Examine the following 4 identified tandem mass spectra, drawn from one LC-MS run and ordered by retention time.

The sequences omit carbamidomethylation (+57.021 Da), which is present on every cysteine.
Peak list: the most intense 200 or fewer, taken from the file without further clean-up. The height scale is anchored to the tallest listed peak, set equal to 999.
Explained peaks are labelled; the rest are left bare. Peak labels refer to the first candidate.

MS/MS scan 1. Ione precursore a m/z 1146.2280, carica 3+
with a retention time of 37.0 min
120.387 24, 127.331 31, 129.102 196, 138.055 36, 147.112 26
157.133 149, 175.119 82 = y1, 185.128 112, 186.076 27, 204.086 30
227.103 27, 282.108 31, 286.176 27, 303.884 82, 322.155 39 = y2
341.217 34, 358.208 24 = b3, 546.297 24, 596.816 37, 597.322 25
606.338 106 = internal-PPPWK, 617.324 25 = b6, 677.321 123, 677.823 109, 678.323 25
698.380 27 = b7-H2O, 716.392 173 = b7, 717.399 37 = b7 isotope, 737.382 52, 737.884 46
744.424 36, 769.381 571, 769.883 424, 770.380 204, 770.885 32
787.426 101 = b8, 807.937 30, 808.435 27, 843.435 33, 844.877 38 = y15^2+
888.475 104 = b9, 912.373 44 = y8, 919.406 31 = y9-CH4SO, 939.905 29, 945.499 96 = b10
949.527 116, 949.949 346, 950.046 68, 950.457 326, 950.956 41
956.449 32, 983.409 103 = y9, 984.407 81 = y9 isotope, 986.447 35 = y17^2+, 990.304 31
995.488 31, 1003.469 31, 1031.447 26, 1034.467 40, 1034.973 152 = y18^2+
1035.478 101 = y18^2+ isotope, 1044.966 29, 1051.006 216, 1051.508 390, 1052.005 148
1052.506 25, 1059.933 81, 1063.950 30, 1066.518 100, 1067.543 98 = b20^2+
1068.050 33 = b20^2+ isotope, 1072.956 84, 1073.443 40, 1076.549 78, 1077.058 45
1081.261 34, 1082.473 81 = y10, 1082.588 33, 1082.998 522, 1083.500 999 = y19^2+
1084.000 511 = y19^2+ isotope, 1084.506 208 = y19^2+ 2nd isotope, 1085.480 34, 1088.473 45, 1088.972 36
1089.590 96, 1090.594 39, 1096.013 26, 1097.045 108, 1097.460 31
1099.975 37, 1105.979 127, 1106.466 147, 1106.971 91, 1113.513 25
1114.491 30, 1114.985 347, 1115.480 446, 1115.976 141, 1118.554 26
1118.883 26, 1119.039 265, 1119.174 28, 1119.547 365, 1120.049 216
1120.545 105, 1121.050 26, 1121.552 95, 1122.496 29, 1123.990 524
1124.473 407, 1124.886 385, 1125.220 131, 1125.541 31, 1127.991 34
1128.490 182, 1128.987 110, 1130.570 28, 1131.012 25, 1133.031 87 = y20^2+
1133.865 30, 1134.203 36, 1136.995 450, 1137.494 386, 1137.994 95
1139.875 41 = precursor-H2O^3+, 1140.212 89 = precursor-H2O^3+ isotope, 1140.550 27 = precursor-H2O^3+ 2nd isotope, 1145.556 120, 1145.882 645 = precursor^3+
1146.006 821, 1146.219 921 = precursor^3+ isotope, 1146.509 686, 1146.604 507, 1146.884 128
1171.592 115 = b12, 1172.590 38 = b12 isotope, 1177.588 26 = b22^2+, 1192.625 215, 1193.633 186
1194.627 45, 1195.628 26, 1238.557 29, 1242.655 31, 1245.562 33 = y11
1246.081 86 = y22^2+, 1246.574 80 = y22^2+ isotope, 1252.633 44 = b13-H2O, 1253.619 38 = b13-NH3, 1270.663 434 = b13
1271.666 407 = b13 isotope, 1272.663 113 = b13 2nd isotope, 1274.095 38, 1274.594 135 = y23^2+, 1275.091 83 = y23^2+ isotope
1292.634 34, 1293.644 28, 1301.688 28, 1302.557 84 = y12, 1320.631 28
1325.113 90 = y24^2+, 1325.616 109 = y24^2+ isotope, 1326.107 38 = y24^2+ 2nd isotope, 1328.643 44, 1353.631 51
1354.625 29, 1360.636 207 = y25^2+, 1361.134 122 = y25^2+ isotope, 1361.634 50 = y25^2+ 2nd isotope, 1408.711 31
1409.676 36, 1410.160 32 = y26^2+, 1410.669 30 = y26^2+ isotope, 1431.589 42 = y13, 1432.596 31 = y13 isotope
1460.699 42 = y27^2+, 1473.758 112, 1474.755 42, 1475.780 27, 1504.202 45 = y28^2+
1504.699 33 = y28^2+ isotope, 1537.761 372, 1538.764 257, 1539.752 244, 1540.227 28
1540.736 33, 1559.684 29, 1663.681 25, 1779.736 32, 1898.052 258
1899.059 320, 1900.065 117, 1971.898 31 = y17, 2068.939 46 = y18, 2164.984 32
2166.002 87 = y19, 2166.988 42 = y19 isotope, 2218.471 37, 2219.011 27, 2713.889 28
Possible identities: {"KTQASTVATGPEVPPPWKQ[Deamidated]EGYVASSSEAEM[Oxidation]R with an M+1 precursor": "90%"}

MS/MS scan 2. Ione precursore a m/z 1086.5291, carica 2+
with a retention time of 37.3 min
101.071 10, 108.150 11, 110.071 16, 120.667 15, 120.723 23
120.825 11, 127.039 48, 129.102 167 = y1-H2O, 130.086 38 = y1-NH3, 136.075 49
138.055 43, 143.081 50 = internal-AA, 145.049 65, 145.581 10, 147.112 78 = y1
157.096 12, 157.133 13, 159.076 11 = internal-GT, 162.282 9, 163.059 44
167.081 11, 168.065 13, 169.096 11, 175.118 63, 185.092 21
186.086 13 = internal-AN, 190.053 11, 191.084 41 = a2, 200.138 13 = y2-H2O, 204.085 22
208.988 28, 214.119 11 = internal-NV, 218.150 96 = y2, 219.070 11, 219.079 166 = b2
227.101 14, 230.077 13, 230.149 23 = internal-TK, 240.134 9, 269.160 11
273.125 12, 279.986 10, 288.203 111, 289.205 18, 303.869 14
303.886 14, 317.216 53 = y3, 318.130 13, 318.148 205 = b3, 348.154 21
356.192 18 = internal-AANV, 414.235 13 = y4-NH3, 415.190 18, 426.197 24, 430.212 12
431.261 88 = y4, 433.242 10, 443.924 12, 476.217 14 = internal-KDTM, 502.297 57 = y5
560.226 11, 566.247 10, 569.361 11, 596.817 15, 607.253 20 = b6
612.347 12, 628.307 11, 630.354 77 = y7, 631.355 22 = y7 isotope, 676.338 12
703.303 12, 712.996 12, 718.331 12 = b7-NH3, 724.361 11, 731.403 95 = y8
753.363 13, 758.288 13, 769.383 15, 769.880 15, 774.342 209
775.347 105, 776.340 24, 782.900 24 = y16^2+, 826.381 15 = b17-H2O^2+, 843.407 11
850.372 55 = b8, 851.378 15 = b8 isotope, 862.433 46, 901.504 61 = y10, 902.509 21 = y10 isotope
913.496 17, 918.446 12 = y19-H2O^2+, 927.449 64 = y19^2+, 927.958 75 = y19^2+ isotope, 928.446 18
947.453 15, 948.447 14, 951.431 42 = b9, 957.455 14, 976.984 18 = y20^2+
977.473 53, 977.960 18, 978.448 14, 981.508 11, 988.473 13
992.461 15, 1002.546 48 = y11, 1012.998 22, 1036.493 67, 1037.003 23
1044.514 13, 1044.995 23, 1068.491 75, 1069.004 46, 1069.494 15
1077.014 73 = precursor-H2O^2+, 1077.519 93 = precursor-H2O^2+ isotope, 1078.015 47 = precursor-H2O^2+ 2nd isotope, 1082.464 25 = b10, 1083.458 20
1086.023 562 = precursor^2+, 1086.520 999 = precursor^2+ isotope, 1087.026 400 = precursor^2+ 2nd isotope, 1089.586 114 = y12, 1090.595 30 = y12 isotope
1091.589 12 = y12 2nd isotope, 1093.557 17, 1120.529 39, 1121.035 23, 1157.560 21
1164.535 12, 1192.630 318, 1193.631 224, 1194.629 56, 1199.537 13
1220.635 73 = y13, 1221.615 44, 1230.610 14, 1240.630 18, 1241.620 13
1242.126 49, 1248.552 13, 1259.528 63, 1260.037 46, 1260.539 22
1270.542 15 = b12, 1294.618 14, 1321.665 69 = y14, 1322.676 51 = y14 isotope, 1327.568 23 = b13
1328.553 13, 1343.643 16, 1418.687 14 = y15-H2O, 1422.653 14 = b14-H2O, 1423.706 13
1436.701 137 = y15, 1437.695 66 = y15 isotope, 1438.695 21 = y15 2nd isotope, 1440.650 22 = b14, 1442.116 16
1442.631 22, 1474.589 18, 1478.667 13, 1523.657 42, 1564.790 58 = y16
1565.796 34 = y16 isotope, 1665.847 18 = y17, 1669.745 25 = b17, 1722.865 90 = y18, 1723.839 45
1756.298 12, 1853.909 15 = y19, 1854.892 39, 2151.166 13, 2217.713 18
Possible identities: {"SMVMGTKDTMSTGLTGAANVAK with an M+1 precursor": "99%"}

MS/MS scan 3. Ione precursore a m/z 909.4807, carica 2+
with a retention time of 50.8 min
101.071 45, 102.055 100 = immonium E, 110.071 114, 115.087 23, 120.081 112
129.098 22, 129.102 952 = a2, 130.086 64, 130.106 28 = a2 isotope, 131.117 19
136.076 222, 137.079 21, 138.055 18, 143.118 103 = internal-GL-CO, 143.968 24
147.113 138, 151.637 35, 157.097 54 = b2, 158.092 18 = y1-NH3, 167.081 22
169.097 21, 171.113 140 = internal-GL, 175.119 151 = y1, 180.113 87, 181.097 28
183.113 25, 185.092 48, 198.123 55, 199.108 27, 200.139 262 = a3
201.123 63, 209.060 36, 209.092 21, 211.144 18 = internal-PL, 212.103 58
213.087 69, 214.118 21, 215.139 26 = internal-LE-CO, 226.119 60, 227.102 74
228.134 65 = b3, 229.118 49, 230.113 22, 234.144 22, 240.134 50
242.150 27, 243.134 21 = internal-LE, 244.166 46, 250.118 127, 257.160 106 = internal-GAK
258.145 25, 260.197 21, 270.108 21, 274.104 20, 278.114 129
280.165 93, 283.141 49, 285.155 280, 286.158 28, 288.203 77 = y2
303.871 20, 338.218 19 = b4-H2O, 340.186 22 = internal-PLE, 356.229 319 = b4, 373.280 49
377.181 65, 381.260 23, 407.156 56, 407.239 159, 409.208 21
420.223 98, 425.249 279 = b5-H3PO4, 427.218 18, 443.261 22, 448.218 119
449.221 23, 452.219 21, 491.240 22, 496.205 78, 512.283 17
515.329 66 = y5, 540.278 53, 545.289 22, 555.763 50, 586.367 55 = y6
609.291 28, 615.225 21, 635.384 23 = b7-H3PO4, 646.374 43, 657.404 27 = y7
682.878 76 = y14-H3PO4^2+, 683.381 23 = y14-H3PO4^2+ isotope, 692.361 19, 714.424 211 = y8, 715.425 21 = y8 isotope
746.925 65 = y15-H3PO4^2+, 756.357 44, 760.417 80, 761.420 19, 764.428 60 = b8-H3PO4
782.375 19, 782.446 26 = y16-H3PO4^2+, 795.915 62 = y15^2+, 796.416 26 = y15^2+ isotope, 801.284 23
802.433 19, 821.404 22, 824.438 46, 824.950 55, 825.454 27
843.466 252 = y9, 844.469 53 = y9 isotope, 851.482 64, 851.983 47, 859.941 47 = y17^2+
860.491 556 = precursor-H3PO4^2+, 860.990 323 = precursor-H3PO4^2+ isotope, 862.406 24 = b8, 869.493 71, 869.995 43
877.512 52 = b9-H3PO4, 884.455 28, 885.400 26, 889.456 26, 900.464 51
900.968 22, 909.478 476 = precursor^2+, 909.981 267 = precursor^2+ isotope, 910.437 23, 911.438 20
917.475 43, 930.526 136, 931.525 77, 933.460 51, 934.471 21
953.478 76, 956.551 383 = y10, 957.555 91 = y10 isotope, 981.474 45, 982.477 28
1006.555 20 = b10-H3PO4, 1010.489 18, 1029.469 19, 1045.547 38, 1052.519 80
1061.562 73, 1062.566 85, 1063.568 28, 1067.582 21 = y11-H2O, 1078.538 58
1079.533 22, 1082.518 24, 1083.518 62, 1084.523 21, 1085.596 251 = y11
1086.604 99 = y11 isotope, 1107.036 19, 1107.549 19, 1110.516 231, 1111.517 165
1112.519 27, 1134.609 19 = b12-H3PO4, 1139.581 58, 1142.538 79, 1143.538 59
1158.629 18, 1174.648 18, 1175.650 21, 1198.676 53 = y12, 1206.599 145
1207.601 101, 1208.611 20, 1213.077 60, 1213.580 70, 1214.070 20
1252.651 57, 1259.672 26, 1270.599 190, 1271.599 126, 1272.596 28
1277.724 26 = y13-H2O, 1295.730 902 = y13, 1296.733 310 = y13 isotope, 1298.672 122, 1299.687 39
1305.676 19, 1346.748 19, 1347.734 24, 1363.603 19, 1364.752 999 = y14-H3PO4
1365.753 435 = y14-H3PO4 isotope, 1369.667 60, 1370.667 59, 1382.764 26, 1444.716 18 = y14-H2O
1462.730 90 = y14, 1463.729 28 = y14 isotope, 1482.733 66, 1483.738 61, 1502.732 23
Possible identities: {"VGAKS[Phospho]PLEIEGAAGGLLR": "99%"}

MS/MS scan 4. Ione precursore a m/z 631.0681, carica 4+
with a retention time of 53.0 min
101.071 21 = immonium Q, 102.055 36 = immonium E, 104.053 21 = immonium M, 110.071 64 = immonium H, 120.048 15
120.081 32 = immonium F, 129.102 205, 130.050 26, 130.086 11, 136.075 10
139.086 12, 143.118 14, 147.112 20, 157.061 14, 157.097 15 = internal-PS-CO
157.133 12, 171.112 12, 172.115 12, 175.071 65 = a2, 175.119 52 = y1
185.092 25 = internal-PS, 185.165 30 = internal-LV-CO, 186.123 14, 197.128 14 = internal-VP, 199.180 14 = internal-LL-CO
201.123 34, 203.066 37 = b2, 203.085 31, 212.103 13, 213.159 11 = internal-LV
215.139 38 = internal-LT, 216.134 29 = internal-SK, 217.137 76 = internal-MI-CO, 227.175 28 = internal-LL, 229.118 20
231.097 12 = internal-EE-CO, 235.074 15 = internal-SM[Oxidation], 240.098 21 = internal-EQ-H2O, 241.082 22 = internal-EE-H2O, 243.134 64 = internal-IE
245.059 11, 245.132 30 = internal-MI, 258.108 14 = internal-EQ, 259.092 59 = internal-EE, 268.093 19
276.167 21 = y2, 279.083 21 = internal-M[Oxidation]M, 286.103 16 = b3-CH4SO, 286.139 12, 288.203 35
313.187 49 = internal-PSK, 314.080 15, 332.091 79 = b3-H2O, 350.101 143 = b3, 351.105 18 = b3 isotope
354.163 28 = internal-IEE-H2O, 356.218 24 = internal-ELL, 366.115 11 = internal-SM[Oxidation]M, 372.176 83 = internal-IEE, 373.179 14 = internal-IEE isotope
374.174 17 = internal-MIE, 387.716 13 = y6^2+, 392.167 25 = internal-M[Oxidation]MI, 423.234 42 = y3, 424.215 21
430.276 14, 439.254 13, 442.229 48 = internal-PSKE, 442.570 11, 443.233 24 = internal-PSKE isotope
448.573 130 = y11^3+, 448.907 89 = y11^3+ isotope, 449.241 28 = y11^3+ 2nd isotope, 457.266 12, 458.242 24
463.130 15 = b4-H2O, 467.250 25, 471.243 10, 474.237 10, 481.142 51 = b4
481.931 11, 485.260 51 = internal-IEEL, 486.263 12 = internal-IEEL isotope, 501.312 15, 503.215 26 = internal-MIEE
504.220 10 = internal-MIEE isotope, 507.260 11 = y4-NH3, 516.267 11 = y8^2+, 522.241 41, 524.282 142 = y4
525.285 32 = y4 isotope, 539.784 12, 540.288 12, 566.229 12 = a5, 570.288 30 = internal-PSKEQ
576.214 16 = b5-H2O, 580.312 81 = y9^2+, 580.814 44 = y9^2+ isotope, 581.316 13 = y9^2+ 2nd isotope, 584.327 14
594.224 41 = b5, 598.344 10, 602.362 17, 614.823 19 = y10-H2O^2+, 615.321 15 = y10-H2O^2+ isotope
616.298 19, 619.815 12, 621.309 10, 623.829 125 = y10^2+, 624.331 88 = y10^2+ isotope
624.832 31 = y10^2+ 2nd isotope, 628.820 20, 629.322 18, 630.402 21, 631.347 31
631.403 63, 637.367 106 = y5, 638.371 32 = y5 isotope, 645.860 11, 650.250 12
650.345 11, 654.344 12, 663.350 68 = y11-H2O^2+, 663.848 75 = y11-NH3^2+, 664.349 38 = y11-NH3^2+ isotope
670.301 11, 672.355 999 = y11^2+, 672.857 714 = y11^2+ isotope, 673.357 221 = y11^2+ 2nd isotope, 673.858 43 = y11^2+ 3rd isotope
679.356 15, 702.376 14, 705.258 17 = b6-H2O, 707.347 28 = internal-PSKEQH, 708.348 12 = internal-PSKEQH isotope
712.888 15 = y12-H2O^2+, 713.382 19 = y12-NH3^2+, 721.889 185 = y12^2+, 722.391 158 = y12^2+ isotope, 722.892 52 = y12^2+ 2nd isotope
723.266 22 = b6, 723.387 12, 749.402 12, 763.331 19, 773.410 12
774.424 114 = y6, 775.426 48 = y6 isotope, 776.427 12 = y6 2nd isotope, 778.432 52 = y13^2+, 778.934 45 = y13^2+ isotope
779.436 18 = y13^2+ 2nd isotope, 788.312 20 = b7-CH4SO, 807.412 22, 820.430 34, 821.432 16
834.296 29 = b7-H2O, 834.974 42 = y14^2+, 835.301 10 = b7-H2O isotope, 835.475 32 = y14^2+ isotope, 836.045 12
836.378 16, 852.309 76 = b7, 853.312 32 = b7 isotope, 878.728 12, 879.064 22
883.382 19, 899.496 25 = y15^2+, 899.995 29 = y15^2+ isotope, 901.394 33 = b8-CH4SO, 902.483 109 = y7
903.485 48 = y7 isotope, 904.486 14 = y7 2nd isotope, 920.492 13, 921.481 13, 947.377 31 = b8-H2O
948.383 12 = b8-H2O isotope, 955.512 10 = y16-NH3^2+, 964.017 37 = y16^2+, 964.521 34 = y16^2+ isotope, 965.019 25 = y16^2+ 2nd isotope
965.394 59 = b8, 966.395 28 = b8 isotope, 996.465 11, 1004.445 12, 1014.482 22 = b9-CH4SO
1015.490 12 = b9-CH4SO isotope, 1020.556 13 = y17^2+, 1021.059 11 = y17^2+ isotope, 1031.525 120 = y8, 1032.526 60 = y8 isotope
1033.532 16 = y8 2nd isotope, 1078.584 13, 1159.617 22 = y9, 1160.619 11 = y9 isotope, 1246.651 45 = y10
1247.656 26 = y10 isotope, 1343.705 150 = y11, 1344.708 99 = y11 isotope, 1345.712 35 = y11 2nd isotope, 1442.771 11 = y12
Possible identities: {"DSM[Oxidation]MIEELLVPSKEQHLTFTR with an M+1 precursor": "99%"}

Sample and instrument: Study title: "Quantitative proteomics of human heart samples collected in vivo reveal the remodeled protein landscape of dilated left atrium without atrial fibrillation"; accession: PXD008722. Sampled organism(s): Homo sapiens. The sample: material: right atrium biopsy; clinical group: mitral valve regurgitation; fraction: 10. Protease used: trypsin. Run on Q Exactive, fragmented with HCD.